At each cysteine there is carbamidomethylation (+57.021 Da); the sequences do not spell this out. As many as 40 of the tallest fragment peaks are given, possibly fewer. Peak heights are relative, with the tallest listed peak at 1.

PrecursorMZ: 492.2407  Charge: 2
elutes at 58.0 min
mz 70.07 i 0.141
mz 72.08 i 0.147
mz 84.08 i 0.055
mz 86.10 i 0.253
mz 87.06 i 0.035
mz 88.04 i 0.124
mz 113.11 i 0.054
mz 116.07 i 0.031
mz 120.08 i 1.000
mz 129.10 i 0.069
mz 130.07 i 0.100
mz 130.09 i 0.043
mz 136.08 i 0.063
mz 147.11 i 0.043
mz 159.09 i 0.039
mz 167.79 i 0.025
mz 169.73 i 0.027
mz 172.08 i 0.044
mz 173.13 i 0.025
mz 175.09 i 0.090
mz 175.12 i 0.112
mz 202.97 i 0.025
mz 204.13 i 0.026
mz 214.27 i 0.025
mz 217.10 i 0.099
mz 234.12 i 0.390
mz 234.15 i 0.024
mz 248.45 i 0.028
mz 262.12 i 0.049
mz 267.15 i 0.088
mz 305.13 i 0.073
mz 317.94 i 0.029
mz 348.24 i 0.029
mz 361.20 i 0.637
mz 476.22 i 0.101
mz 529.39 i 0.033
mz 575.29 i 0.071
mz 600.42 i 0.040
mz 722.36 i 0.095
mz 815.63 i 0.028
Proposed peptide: NFFVDWR
Probability correct: 0.98
Close rivals: n/a
Mods: none
Molecular formula: C48H62N12O11
Monoisotopic mass: 982.4661 Da
From protein: Uncharacterized protein (RRG08_042754, A0AAE1CKR5)
Protein's organism: Elysia crispata
Observed mass: 982.467 Da
Residues the ladder does not order: N1-F2
Matched peaks: {"72.08": "imm(V)", "87.06": "a1", "88.04": "imm(D)", "120.08": "imm(F)", "159.09": "imm(W)", "175.12": "y1", "234.12": "a2", "262.12": "b2", "361.20": "y2", "476.22": "y3", "575.29": "y4", "722.36": "y5"}

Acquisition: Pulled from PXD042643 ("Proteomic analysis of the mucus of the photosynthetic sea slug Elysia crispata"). Source species: Elysia crispata. Proteolysis: trypsin. Instrument: Q Exactive, HCD.